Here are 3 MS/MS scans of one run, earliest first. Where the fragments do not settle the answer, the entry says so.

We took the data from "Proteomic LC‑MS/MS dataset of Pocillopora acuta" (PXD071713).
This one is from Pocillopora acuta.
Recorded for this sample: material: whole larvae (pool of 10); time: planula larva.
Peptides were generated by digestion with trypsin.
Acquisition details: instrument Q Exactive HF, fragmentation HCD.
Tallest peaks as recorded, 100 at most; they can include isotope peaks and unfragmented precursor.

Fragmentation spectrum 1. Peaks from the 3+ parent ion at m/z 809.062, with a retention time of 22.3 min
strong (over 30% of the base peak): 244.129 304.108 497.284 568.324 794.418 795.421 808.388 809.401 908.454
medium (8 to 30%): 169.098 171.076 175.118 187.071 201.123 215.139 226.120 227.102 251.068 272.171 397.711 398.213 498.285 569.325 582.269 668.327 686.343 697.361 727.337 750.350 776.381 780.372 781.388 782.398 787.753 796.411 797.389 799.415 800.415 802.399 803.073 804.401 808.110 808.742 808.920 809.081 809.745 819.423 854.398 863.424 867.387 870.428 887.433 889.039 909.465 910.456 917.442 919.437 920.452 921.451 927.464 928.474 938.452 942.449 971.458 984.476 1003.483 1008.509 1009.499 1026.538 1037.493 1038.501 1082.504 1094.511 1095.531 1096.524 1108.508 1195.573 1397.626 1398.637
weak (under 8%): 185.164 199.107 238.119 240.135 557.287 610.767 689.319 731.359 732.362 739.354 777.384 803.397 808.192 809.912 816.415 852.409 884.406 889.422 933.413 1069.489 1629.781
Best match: EIEKADIQVSDTGENPEAPQPR selected as M+2 (very strong)
Monoisotopic mass: 2422.1612 Da
Explained intensity: 52%
Bonds covered: 15 of 21
Residues whose order the peaks leave open: E1-D6, P19-Q20
Fragment annotation: internal AP at 169.098, y1 at 175.118, internal AD at 187.071, internal PE-CO at 199.107, a2 at 215.139, internal PQ at 226.120, internal PE at 227.102, y2 at 272.171, y7 2+ at 397.711, y7 2+ 13C at 398.213, y4 at 497.284, y4 13C at 498.285, b10 2+ at 557.287, y5 at 568.324, y5 13C at 569.325, b6-H2O at 668.327, b6 at 686.343, y6 at 697.361, y7 at 794.418, y7 13C at 795.421, b7 at 799.415, b7 13C at 800.415, prec-H2O 3+ at 802.399, prec 3+ at 808.388, y8 at 908.454, y8 13C at 909.465, b8-NH3 at 910.456, b17-H2O 2+ at 919.437, b8 at 927.464, b8 13C at 928.474, b19-H2O 2+ at 1003.483, b9-NH3 at 1009.499, b9 at 1026.538, y9 at 1037.493, y9 13C at 1038.501, y20-NH3 2+ at 1082.504, y10 at 1094.511, y11 at 1195.573, y13 at 1397.626, y13 13C at 1398.637, b15 at 1629.781

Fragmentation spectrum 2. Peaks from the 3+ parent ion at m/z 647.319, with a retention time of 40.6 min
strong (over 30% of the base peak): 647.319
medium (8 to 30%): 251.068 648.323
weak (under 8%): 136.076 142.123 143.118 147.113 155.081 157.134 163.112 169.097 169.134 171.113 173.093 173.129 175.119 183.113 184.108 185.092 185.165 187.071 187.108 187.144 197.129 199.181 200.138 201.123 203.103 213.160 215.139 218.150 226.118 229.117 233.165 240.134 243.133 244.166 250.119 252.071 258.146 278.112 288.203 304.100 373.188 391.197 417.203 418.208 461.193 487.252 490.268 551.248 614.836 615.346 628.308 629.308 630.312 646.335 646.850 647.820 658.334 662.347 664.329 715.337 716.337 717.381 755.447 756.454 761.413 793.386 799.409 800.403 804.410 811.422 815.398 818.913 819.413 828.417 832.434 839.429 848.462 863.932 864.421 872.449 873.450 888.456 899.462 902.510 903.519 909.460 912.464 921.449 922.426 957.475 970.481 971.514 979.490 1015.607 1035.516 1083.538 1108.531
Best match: NPPGFAFVEFDDLRDAK selected as M+2 (moderate)
Fragment annotation: y1 at 147.113, a2 at 184.108, y2-H2O at 200.138, y2-NH3 at 201.123, y2 at 218.150, y6 at 717.381, y14 2+ at 815.398, y7 at 832.434, y15 2+ at 863.932, y16 2+ at 912.464, y8 at 979.490, y9 at 1108.531

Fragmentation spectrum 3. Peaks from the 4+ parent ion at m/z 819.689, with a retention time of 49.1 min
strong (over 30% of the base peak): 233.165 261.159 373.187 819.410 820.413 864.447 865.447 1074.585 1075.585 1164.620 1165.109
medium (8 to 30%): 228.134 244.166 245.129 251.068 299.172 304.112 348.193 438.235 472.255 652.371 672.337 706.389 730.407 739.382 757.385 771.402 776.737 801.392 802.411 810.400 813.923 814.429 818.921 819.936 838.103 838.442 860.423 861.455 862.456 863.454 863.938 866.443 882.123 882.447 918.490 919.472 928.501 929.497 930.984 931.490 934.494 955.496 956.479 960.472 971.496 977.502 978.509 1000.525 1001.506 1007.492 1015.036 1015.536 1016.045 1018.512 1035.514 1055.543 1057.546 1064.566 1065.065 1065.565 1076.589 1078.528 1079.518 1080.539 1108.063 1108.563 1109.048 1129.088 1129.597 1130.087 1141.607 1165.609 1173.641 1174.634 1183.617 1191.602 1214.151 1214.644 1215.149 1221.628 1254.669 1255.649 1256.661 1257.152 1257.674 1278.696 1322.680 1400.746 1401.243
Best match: FLSQPFQVAEVFTGHDGKLVPLPDTISGFK selected as M+1 (very strong)
Monoisotopic mass: 3273.7074 Da
Explained intensity: 43%
Bonds covered: 13 of 29
Residues whose order the peaks leave open: F1-L2, Q4-Q7, F12-L19, P21-L22, T25-I26, S27-K30
Fragment annotation: a2 at 233.165, b2 at 261.159, internal QVA at 299.172, b3 at 348.193, internal QPF at 373.187, y4 at 438.235, internal PFQV at 472.255, y6 at 652.371, internal PFQVAE at 672.337, y22 3+ at 776.737, y8 at 864.447, y8 13C at 865.447, y8 13C2 at 866.443, b9-H2O at 1000.525, b9-NH3 at 1001.506, y19 2+ at 1015.036, y19 2+ 13C at 1015.536, y19 2+ 13C2 at 1016.045, y10-NH3 at 1057.546, y20 2+ at 1064.566, y20 2+ 13C at 1065.065, y20 2+ 13C2 at 1065.565, y10 at 1074.585, y10 13C at 1075.585, y10 13C2 at 1076.589, y21 2+ at 1129.088, y21 2+ 13C at 1129.597, y22 2+ at 1164.620, y11 at 1173.641, y11 13C at 1174.634, y23 2+ at 1214.151, y23 2+ 13C at 1214.644, y23 2+ 13C2 at 1215.149, b23 2+ at 1254.669